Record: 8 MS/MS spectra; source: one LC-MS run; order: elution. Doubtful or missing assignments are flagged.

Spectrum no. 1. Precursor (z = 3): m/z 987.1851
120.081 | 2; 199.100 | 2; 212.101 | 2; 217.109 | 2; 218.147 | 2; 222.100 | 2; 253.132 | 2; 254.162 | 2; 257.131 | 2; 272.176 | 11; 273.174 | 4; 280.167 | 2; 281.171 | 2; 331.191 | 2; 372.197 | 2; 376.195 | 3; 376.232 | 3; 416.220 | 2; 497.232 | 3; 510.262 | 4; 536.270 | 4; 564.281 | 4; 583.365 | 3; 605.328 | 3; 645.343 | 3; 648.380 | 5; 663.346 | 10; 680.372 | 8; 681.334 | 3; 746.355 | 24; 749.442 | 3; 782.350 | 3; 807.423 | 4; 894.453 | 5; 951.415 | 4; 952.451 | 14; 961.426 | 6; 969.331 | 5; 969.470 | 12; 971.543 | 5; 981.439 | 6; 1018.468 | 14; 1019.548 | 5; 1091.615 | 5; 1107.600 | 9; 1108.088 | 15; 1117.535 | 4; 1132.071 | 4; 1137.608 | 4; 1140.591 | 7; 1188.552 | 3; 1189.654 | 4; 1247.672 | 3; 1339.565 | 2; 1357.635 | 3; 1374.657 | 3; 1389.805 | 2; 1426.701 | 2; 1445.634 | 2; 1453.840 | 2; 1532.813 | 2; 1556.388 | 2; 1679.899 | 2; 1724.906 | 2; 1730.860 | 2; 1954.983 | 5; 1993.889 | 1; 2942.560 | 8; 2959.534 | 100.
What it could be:
1. AGAGPLNVGSSLLPTHLSVAVGNTPPLS[+79.9663]PR 90%
Elemental formula: C127H212N37O42P
Explained intensity: 58%
Bond coverage: 7 of 29
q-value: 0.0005
Precursor neutral mass: 2958.533 Da
Ion assignments: 254.162 (y2-H2O); 272.176 (y2); 564.281 (b7-NH3); 648.380 (y6-H3PO4); 663.346 (b8-NH3); 680.372 (b8); 746.355 (y6); 749.442 (y7-H3PO4); 971.543 (b21^2); 1018.468 (y9); 1019.548 (y10-H3PO4); 1091.615 (y22-H3PO4^2); 1107.600 (b24^2); 1117.535 (y10); 1132.071 (y22-NH3^2); 1137.608 (b13); 1140.591 (y22^2); 1189.654 (y12-H3PO4); 1357.635 (y13-NH3); 1374.657 (y13); 1389.805 (y14-H3PO4); 2959.534 (precursor)

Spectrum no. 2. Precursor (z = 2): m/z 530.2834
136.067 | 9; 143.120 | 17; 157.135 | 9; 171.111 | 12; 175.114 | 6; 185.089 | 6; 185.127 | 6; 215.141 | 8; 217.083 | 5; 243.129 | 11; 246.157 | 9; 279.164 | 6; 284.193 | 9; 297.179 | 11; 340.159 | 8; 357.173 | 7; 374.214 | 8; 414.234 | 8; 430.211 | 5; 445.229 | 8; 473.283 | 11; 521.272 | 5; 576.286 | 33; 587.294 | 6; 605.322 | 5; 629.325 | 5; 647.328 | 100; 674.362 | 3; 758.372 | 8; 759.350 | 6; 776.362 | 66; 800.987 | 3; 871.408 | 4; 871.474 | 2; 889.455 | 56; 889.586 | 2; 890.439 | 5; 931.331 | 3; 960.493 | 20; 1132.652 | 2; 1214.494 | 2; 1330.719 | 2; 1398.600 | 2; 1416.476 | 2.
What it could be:
1. VALM[+15.9949]SPAGAAR 98%
Elemental formula: C44H78N14O14S
Explained intensity: 47%
Bond coverage: 6 of 10
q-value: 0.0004
Precursor neutral mass: 1058.552 Da
Ion assignments: 143.120 (a2); 171.111 (b2); 185.089 (internal SP); 185.127 (internal AL); 246.157 (y2); 284.193 (b3); 374.214 (y4); 445.229 (y9^2); 521.272 (precursor-H2O^2); 629.325 (y7); 758.372 (y8-H2O); 759.350 (y8-NH3); 776.362 (y8); 889.455 (y9); 960.493 (y10)

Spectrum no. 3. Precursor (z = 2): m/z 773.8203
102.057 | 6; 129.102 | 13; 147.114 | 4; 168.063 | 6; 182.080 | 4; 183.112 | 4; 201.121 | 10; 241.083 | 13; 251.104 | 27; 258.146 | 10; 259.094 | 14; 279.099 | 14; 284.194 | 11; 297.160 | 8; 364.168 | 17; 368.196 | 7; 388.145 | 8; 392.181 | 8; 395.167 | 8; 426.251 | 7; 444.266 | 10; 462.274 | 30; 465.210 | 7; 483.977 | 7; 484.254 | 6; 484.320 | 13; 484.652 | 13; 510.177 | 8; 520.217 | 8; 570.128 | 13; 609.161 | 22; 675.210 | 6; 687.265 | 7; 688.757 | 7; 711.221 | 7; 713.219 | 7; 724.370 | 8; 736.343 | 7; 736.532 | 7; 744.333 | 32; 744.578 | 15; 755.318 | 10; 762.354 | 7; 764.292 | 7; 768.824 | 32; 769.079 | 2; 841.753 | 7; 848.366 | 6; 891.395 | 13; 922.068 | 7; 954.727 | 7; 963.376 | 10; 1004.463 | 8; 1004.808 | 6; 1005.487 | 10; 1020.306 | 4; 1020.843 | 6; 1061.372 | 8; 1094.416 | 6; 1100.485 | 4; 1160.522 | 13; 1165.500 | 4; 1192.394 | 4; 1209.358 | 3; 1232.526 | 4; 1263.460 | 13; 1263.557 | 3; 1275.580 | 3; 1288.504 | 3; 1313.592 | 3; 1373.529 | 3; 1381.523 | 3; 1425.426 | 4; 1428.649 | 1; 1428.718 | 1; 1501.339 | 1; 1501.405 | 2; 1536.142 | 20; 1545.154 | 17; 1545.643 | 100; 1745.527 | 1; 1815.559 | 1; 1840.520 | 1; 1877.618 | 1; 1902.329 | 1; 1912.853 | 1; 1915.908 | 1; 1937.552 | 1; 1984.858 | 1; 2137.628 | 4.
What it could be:
1. GILAMDES[+79.9663]NATC[+57.0215]GK 90%
Elemental formula: C58H100N17O26PS2
Explained intensity: 13%
Bond coverage: 7 of 13
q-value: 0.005
Precursor neutral mass: 1545.626 Da
Ion assignments: 129.102 (y1-H2O); 147.114 (y1); 284.194 (b3); 364.168 (y3); 465.210 (y4); 688.757 (y12^2); 848.366 (y8-H3PO4); 963.376 (y9-H3PO4); 1061.372 (y9); 1094.416 (y10-H3PO4); 1192.394 (y10); 1263.460 (y11)

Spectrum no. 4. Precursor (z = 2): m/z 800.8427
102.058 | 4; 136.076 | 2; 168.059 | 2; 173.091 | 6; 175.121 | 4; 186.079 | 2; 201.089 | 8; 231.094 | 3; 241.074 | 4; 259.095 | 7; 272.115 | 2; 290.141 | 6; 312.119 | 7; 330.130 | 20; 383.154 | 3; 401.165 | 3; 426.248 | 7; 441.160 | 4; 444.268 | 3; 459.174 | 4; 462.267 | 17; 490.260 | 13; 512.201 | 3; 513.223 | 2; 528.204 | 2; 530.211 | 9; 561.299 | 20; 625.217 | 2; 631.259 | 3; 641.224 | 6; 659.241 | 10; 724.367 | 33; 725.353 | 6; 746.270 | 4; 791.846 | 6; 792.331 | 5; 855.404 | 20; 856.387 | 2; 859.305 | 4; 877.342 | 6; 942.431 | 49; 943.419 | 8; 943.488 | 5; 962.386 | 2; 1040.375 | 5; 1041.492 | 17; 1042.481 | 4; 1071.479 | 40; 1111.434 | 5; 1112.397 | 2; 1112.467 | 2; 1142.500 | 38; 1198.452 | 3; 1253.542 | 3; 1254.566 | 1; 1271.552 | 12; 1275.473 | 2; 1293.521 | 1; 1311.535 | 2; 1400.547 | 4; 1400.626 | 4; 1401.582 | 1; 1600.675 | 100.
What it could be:
1. AEEEAESMYASIDR 99%
Elemental formula: C65H101N17O28S
Explained intensity: 77%
Bond coverage: 12 of 13
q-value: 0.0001
Precursor neutral mass: 1599.671 Da
Ion assignments: 136.076 (Imm-Y); 173.091 (a2); 175.121 (y1); 201.089 (b2); 290.141 (y2); 312.119 (b3-H2O); 330.130 (b3); 441.160 (b4-H2O); 459.174 (b4); 490.260 (y4); 512.201 (b5-H2O); 530.211 (b5); 561.299 (y5); 631.259 (a6); 659.241 (b6); 724.367 (y6); 746.270 (b7); 791.846 (precursor-H2O^2); 792.331 (precursor-NH3^2); 855.404 (y7); 859.305 (b8-H2O); 942.431 (y8); 1040.375 (b9); 1071.479 (y9); 1111.434 (b10); 1142.500 (y10); 1198.452 (b11); 1253.542 (y11-H2O); 1271.552 (y11); 1293.521 (b12-H2O); 1311.535 (b12); 1400.626 (y12); 1600.675 (precursor)

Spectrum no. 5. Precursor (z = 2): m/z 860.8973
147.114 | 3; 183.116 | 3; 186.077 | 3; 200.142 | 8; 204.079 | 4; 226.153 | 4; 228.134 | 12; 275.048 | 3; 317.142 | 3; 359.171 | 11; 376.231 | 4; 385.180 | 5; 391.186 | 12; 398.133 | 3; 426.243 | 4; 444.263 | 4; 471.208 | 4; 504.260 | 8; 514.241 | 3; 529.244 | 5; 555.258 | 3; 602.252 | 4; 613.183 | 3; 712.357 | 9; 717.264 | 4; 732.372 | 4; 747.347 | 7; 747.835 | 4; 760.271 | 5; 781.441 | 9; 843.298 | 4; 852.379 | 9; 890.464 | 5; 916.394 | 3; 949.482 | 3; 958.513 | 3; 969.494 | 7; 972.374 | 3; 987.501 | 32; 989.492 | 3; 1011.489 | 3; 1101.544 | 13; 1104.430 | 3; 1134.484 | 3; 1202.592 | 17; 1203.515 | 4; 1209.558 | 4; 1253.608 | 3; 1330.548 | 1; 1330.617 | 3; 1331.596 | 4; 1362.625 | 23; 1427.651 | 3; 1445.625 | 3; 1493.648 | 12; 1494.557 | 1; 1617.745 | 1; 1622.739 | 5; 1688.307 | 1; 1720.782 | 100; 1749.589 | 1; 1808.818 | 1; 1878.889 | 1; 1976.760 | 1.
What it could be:
1. NLMC[+57.0215]TNPSAEVIDEK 99%
Elemental formula: C70H117N19O27S2
Explained intensity: 69%
Bond coverage: 11 of 14
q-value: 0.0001
Precursor neutral mass: 1719.780 Da
Ion assignments: 147.114 (y1); 200.142 (a2); 228.134 (b2); 359.171 (b3); 391.186 (y3); 504.260 (y4); 602.252 (b5-H2O); 717.264 (b6-NH3); 732.372 (y6); 747.347 (y13^2); 852.379 (precursor-NH3^2); 890.464 (y8); 969.494 (y9-H2O); 972.374 (b9-NH3); 987.501 (y9); 1101.544 (y10); 1202.592 (y11); 1330.617 (b12); 1362.625 (y12); 1427.651 (b13-H2O); 1445.625 (b13); 1493.648 (y13); 1720.782 (precursor)

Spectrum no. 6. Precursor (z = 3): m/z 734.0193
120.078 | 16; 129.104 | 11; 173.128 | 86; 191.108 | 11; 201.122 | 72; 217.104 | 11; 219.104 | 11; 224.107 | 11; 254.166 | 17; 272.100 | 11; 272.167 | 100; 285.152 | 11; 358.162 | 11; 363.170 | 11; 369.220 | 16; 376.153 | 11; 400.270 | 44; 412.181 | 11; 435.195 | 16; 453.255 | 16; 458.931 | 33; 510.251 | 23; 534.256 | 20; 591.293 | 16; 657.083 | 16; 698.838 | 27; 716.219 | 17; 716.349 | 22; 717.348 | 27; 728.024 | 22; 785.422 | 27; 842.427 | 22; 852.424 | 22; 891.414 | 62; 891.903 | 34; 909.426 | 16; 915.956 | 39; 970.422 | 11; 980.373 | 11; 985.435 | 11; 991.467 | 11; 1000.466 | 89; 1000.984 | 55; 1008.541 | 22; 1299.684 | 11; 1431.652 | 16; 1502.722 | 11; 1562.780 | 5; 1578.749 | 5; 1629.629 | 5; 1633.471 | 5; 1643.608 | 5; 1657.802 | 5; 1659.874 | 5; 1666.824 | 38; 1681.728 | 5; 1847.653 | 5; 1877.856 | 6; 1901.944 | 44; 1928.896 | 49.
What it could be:
1. SLAFDGNVS[+79.9663]SVVGDRESPRK 60%
2. SLAFDGNVSSVVGDRES[+79.9663]PRK 30%
Precursor neutral mass: 2199.036 Da
Ion assignments (top candidate): 173.128 (a2); 201.122 (b2); 400.270 (y3); 534.256 (b5); 698.838 (y12^2); 728.024 (precursor-H2O^3); 842.427 (y16-H3PO4^2); 891.414 (y16^2); 891.903 (b17-H2O^2); 915.956 (y17-H3PO4^2); 991.467 (y18-H2O^2); 1000.466 (y18^2); 1901.944 (y18-H3PO4); 1928.896 (y17)

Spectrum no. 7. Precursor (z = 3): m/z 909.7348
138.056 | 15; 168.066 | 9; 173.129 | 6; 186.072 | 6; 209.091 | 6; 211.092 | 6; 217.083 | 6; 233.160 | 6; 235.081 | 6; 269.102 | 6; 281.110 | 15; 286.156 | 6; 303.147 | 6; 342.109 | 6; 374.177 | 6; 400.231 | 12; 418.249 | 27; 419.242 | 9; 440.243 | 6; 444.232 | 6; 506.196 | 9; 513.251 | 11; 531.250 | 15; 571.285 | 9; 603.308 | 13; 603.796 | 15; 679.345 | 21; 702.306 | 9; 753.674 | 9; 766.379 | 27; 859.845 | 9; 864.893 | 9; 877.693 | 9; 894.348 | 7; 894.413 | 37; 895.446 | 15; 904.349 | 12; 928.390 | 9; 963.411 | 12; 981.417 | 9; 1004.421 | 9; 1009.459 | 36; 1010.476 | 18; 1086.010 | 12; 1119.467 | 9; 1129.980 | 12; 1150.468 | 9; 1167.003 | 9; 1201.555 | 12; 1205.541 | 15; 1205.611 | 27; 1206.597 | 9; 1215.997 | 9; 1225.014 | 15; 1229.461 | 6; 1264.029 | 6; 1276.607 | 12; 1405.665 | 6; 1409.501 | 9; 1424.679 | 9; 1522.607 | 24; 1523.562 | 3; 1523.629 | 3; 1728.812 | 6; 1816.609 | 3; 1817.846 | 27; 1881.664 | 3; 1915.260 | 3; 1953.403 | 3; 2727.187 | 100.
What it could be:
1. LNSFS[+79.9663]PAAMHDAEAPVDGASGGVYQR 75%
2. LNS[+79.9663]FSPAAMHDAEAPVDGASGGVYQR 15%
Precursor neutral mass: 2726.183 Da
Ion assignments (top candidate): 286.156 (y2-NH3); 444.232 (b4-H2O); 531.250 (b5-H3PO4); 603.308 (y12^2); 679.345 (y6); 766.379 (y7); 864.893 (y17^2); 981.417 (b19^2); 1009.459 (y10); 1201.555 (y24-H3PO4^2); 1205.611 (y12); 1276.607 (y13); 1405.665 (y14); 1522.607 (b14); 1728.812 (y17); 2727.187 (precursor)

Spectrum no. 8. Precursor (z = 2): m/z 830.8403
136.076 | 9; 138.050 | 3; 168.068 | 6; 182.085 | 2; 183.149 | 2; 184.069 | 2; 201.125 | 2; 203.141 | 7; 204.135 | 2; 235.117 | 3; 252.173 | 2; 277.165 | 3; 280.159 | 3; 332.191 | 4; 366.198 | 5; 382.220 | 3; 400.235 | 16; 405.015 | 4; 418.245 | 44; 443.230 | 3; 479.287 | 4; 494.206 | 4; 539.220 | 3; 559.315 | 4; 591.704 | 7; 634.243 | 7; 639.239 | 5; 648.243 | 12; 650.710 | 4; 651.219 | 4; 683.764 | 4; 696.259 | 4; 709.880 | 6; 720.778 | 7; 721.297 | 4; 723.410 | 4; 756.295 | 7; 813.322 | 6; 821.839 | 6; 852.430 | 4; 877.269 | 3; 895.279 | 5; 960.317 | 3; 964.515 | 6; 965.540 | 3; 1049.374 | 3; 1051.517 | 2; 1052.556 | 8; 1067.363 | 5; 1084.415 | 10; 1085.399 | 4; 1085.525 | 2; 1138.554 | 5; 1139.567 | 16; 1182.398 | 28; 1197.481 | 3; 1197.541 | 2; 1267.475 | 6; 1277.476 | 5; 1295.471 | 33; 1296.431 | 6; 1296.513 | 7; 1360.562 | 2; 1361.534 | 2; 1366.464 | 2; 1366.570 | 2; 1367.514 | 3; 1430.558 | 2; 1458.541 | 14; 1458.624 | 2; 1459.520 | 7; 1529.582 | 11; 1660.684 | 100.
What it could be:
1. SDSAS[+79.9663]HETTADLYAL 60%
2. SDS[+79.9663]ASHETTADLYAL 25%
3. S[+79.9663]DSASHETTADLYAL 10%
Precursor neutral mass: 1659.666 Da
Ion assignments (top candidate): 136.076 (Imm-Y); 203.141 (y2); 366.198 (y3); 479.287 (y4); 591.704 (b11^2); 639.239 (b12-H2O^2); 648.243 (b12^2); 696.259 (b7-H3PO4); 720.778 (b13-H2O^2); 756.295 (b14-H2O^2); 821.839 (precursor-H2O^2); 877.269 (b8-H2O); 895.279 (b8); 1049.374 (b10-H2O); 1067.363 (b10); 1084.415 (b11-H3PO4); 1182.398 (b11); 1197.481 (b12-H3PO4); 1277.476 (b12-H2O); 1295.471 (b12); 1360.562 (b13-H3PO4); 1458.541 (b13); 1458.624 (y13); 1529.582 (b14); 1660.684 (precursor)

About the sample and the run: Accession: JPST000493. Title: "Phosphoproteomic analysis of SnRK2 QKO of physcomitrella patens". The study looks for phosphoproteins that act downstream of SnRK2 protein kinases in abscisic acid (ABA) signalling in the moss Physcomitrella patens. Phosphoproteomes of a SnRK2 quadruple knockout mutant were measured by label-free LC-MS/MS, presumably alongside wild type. Conditions of this sample: organism: Physcomitrella patens. The digest was prepared with trypsin. Mass spectrometer used: TripleTOF 5600.